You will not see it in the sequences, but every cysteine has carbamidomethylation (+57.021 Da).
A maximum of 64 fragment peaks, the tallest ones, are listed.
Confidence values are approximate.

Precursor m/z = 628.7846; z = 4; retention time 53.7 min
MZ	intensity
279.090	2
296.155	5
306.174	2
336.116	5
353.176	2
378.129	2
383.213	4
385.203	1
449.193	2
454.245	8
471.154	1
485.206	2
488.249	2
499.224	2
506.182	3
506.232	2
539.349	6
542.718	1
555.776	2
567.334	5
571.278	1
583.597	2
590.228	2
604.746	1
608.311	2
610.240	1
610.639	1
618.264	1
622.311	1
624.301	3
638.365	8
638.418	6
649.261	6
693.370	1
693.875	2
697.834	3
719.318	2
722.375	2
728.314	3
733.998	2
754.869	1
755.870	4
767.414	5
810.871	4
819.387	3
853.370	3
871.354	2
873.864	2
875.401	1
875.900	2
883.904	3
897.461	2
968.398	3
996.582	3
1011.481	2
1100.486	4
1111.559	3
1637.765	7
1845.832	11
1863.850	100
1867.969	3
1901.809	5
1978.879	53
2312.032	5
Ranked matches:
  EALGYDPEENFHVDEEALAHAR | almost certain, 99%
Mods: none; Molecular formula: C109H158N30O39; Theoretical neutral mass: 2511.1302 Da; Precursor error: -8.3 ppm; Order not shown by the fragments: E1-A2, L3-Y5, D14-E15, H20-R22
Peak annotations:
m/z 383.213: y3
m/z 454.245: y4
m/z 567.334: y5
m/z 638.365: y6
m/z 767.414: y7
m/z 1011.481: y9
m/z 555.776: y10 2+
m/z 624.301: y11 2+
m/z 697.834: y12 2+
m/z 754.869: y13 2+
m/z 1637.765: y14
m/z 819.387: y14 2+
m/z 883.904: y15 2+
m/z 1863.850: y16
m/z 1978.879: y17
m/z 2312.032: y20
m/z 810.871: y14-NH3 2+
m/z 875.401: y15-NH3 2+
m/z 1845.832: y16-H2O
m/z 296.155: b3-H2O
m/z 353.176: b4-H2O
m/z 728.314: b7-H2O
m/z 336.116: internal-GYD
m/z 385.203: internal-EALA
m/z 499.224: internal-FHVD
m/z 875.900: y15-NH3 2+ M+1
Looks chimeric with: FDDEIVPVPVK (2+), giving b3 378.129, y5 539.349, y6 638.418, b6 719.318, b10 1111.559

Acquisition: Digestion enzyme: trypsin.